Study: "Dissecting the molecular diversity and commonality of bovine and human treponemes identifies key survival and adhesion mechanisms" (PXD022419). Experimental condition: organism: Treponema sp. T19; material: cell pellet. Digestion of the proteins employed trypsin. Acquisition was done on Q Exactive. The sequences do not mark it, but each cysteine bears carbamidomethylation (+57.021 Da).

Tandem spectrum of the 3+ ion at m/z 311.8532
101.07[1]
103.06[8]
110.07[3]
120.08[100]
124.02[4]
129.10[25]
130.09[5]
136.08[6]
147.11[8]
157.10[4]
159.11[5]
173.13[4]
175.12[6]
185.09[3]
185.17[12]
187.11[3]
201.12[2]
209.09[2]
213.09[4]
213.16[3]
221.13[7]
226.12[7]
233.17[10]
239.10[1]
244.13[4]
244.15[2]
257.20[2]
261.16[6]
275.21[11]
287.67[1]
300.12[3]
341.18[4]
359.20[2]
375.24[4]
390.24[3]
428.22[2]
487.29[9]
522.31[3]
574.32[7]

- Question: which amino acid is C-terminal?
  K, that is, lysine.

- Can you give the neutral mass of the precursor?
  A neutral mass of 932.538 Da follows from (m/z − 1.00728) × 3.

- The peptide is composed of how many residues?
  It has 8 residues.

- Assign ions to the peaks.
  147.11 y1 +K; 275.21 y2 +K; 390.24 y3 +D; 487.29 y4 +P; 244.15 y4 2+; 574.32 y5 +S; 287.67 y5 2+; 261.16 b2 +FL; 129.10 y1-H2O; 130.09 y1-NH3; 257.20 y2-H2O; 187.11 y3-NH3 2+; 233.17 a2; 157.10 int SP-CO; 185.09 int SP; 185.17 int LV-CO; 213.09 int PD; 213.16 int LV; 300.12 int SPD; 341.18 int PDK; 428.22 int SPDK; 120.08 immonium F

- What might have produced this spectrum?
  FLVSPDKK
Assignment confidence: 99%
Other possibilities: none

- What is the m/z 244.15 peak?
  m/z 244.15 corresponds to y4 2+, i.e. the last 4 residues (PDKK), charge 2+.

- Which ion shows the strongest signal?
  m/z: 120.08 | Ion: immonium F | Description: the immonium ion of phenylalanine